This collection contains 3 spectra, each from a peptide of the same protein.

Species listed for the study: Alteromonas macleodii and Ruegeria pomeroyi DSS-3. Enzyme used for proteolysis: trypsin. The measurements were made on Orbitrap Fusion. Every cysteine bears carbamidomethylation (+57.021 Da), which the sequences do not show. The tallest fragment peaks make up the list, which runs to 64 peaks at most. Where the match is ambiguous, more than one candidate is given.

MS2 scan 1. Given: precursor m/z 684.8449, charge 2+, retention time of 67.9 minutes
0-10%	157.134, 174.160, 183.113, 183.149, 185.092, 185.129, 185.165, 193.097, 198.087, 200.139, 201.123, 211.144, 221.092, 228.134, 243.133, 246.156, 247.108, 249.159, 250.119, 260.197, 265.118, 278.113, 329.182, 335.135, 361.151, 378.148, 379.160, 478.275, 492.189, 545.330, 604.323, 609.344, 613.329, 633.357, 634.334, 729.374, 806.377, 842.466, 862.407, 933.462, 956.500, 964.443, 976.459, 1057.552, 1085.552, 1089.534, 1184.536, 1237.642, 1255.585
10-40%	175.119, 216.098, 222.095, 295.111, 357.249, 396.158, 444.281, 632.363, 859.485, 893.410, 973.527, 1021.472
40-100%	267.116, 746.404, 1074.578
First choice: MYTNINSTSPLK
Probability correct: 99%
Ion assignments: a2 267.116 | y7 746.404 | y10 1074.578 | y3 357.249 | b2 295.111 | y9 973.527 | y8 859.485 | y4 444.281 | y6 632.363 | int TN 216.098 | b3 396.158 | y5 545.330 | y11 1237.642 | int YT 265.118 | y2 260.197 | y10-NH3 1057.552 | int PL-CO 183.149 | int NI-CO 200.139 | b4-H2O 492.189 | int TNI 329.182 | b3-H2O 378.148 | int NI 228.134 | int TN-H2O 198.087 | y7-NH3 729.374 | int YT-H2O 247.108 | int PL 211.144 | int YTN 379.160 | y9-NH3 956.500 | int YTN-H2O 361.151 | int SP 185.092 | y8-NH3 842.466

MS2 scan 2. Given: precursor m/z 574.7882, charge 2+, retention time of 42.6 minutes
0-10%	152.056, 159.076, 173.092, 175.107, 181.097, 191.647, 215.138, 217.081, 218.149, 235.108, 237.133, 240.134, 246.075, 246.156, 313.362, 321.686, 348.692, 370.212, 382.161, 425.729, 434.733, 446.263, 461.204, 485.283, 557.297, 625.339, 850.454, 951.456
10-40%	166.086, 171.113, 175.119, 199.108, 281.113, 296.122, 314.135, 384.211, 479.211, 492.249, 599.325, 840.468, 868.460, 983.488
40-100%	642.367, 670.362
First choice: RKAEGGAPTDF
Probability correct: 99%
Ion assignments: b7 670.362 | a7 642.367 | b10++ 492.249 | int PTD 314.135 | y4 479.211 | y1 166.086 | y2 281.113 | int PTD-H2O 296.122 | b10 983.488 | int PT 199.108 | b8++ 384.211 | a9 840.468 | b6 599.325 | int PT-CO 171.113 | b9 868.460 | int PT-H2O 181.097 | b9-H2O 850.454 | int TD 217.081 | b4 485.283 | b9++ 434.733 | y3 382.161 | y4-H2O 461.204 | b9-H2O++ 425.729

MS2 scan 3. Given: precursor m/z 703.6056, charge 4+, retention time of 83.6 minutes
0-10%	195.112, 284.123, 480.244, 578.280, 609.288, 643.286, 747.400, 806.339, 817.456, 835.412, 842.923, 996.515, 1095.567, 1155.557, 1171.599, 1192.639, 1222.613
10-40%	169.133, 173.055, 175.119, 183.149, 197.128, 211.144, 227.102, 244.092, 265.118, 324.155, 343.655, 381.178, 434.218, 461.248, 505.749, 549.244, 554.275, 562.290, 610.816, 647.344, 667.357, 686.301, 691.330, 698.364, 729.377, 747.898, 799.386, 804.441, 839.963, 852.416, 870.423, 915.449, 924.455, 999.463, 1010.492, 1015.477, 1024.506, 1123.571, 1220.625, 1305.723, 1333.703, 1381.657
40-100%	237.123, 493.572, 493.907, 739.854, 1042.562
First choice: LPVNTDRPTEPLPPEGVEAIHDGAMR
Probability correct: 99%
Ion assignments: y14++ 739.854 | y14+++ isotope 493.907 | y14+++ 493.572 | y4 434.218 | y6 686.301 | y13++ 691.330 | int DGA 244.092 | b2 211.144 | b10 1123.571 | b11 1220.625 | int PV-CO 169.133 | y6++ 343.655 | b12 1333.703 | y5 549.244 | a2 183.149 | b11++ 610.816 | y1 175.119 | y8-H2O 852.416 | y9 999.463 | y13 1381.657 | y8 870.423 | y7 799.386 | b12++ 667.357 | int PV 197.128 | int PPEG 381.178 | b10++ 562.290 | int PPE 324.155 | int EP 227.102 | int DG 173.055 | y11 1155.557 | int PPEGVE 609.288 | int PP 195.112 | int PEG 284.123 | int PPEGV 480.244 | y11++ 578.280

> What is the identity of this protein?
Methyltransferase (SPO2750, Q5LPU9, Ruegeria pomeroyi).

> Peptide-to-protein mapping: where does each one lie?
LPVNTDRPTEPLPPEGVEAIHDGAMR (33-58), MYTNINSTSPLK (232-243), RKAEGGAPTDF (509-519).

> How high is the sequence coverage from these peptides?
Covered: 49 of 519 residues = 9%.